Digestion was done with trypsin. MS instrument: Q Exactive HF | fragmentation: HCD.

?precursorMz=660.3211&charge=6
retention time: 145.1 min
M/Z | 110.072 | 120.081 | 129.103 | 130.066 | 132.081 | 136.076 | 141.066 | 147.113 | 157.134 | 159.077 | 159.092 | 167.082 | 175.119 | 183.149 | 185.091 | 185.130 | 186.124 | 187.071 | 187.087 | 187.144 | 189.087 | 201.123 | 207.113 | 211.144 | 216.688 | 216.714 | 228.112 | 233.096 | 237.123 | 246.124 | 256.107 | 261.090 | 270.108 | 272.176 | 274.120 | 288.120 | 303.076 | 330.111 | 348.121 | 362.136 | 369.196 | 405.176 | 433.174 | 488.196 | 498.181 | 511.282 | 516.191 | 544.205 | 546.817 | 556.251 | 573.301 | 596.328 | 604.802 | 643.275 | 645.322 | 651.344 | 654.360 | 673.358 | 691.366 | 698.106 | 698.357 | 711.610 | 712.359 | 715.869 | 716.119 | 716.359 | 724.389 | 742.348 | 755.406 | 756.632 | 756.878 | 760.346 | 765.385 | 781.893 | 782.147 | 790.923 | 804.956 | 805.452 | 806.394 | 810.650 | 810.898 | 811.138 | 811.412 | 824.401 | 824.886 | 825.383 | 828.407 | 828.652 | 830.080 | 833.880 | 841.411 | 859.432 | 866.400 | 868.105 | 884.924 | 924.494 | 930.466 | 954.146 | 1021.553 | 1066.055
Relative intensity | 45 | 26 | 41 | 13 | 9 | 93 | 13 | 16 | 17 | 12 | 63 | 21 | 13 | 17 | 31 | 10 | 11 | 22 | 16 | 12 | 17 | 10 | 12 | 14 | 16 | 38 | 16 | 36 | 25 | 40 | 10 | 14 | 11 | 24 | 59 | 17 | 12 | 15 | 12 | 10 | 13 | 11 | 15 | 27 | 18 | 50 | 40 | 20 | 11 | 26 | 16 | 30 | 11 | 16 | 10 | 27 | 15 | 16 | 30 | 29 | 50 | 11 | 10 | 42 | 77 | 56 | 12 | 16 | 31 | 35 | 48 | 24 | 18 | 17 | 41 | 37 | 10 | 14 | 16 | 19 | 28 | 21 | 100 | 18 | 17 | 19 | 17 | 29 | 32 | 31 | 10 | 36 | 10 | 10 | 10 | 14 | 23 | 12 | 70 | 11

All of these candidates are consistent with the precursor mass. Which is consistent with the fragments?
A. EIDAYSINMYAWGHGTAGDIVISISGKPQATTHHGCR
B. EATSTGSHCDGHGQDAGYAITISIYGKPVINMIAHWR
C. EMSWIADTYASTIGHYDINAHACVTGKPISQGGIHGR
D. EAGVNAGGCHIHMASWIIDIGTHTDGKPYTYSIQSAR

Candidate C. Matched fragment ions of the b and y series: 1 for A, 1 for B, 19 for C and 2 for D.

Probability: 0.99
Interpreted peaks: y1+ at 175.12, y3+ at 369.20, y6+ at 596.33, y7+ at 724.39, y8+ at 811.41, y9+ at 924.49, y10+ at 1021.55, y10++ at 511.28, y13++ at 654.36, y15++ at 755.41, y16++ at 790.92, y17+++ at 573.30, y21++ at 1066.06, y22+++ at 765.39, y24+++ at 830.08, y27+++ at 930.47, y28+++ at 954.15, b2+ at 261.09, b3+ at 348.12, b3-H2O+ at 330.11, b4-H2O+ at 516.19, a2+ at 233.10, int(ADT-H2O) at 270.11, int(ACV) at 274.12, int(ADT) at 288.12, immonium H at 110.07, immonium Y at 136.08, immonium W at 159.09